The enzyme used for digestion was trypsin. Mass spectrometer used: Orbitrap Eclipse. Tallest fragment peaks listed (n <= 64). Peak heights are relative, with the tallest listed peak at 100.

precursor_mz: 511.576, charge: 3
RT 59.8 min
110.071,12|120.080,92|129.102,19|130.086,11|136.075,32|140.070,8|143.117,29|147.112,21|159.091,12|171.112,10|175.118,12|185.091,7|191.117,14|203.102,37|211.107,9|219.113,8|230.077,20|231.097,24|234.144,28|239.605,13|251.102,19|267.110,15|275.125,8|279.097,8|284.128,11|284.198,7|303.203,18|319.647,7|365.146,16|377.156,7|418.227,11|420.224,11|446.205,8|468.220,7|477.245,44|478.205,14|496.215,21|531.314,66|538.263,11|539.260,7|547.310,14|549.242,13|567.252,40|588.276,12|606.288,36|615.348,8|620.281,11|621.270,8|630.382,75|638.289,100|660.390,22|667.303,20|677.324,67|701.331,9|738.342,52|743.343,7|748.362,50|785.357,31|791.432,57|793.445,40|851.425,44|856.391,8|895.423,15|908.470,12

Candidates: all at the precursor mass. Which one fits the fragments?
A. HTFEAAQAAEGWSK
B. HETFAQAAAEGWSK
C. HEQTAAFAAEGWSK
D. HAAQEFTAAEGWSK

C, HEQTAAFAAEGWSK. Matches (b and y ions) = 9 for A, 10 for B, 16 for C and 9 for D.

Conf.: almost certain
Assignments: 110.071 (Imm-H); 120.080 (Imm-F); 129.102 (y1-H2O); 130.086 (y1-NH3); 147.112 (y1); 159.091 (Imm-W); 191.117 (int AF-CO); 219.113 (int AF); 234.144 (y2); 239.605 (b4-H2O^2); 267.110 (b2); 275.125 (b5-H2O^2); 284.128 (b5^2); 319.647 (b6^2); 377.156 (b3-H2O); 420.224 (y3); 468.220 (a4); 477.245 (y4); 478.205 (b4-H2O); 496.215 (b4); 539.260 (a5); 549.242 (b5-H2O); 567.252 (b5); 588.276 (y5-H2O); 606.288 (y5); 620.281 (b6-H2O); 638.289 (b6); 677.324 (y6); 748.362 (y7); 785.357 (b7); 856.391 (b8); 895.423 (y8)
Looks chimeric with: GGDYVLDGVK [z=2] - 230.077 (b3); 303.203 (y3); 418.227 (y4); 531.314 (y5); 630.382 (y6); 793.445 (y7); 908.470 (y8)